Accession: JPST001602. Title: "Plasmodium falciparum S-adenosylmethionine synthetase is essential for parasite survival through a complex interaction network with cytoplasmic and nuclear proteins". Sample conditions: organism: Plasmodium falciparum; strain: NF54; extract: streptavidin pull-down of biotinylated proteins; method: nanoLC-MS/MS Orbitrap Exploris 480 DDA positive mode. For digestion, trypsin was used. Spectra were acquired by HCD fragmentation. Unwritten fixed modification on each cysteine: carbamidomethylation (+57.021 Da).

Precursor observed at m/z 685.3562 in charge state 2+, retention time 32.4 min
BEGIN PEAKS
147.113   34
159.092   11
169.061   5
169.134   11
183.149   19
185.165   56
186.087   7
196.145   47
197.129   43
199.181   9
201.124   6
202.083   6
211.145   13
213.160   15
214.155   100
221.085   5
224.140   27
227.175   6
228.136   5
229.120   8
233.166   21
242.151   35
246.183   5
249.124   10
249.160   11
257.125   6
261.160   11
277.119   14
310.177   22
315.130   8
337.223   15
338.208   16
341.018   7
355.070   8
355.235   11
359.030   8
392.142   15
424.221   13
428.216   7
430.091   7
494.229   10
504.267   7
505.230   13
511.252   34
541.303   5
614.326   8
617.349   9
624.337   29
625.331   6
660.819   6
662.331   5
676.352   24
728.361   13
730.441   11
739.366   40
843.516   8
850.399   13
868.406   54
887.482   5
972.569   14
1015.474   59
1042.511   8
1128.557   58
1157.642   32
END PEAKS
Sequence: QILFEDISNYK
Confidence: secure
Alternative assignments: none in contention
Monoisotopic mass: 1368.6925 Da
Mass error: +3.9 ppm
Intensity explained: 62%
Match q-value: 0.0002
Neutral mass: 1368.698 Da
Residues whose order the peaks leave open: Q1-I2
Peak annotations: 147.113: y1; 310.177: y2; 424.221: y3; 511.252: y4; 624.337: y5; 739.366: y6; 868.406: y7; 1015.474: y8; 1128.557: y9; 242.151: b2; 355.235: b3; 494.229: y4-NH3; 850.399: y7-H2O; 224.140: b2-H2O; 337.223: b3-H2O; 338.208: b3-NH3; 614.326: b5-NH3; 728.361: b6-H2O; 214.155: a2; 676.352: precursor-H2O++; 199.181: IL-CO internal; 201.124: IS internal; 202.083: SN internal; 227.175: IL internal; 229.120: DI internal; 233.166: LF-CO internal; 249.124: FE-CO internal; 261.160: LF internal; 277.119: FE internal; 505.230: LFED internal